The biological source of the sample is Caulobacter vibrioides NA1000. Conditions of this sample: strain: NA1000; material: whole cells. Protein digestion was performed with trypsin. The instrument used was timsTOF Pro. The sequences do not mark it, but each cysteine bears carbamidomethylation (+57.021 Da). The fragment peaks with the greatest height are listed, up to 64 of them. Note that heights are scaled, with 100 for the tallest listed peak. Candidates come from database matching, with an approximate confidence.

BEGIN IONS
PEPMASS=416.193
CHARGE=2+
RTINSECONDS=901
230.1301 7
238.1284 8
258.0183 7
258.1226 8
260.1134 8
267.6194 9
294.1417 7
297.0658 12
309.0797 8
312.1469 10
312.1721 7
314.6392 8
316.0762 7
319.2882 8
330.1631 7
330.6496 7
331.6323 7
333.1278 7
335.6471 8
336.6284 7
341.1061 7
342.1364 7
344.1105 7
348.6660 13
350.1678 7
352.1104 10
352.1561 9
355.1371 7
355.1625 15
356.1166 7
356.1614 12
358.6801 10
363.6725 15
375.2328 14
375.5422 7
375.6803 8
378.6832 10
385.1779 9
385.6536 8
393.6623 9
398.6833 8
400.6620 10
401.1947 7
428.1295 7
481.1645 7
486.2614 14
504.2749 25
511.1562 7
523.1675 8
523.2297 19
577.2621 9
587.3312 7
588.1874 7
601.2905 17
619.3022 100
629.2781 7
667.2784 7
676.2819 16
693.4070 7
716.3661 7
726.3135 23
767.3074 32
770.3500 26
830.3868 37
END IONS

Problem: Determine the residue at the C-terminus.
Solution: The residue is arginine (R).

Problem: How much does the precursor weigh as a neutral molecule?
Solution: It comes to 830.371 Da, via (m/z − 1.00728) × 2.

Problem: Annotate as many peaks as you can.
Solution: 619.3022 [y5] | 504.2749 [y4] | 601.2905 [y5-H2O] | 375.2328 [y3] | 486.2614 [y4-H2O] | 358.6801 [y6²⁺] | 350.1678 [y6-NH3²⁺] | 330.1631 [EIS internal]

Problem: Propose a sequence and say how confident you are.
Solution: DPDEISR
Estimated confidence: very high

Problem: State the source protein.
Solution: HATPase superfamily protein (CCNA_01083, A0A0H3C7A1), residues 592 to 598.

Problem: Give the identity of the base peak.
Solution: The peak at m/z 619.3022 is the ion y5, which here means the last 5 residues (DEISR), charge 1+.

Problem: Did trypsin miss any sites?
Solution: There are none.

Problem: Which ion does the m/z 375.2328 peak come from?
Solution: At m/z 375.2328 the ion is y3, which denotes the last 3 residues (ISR), charge 1+.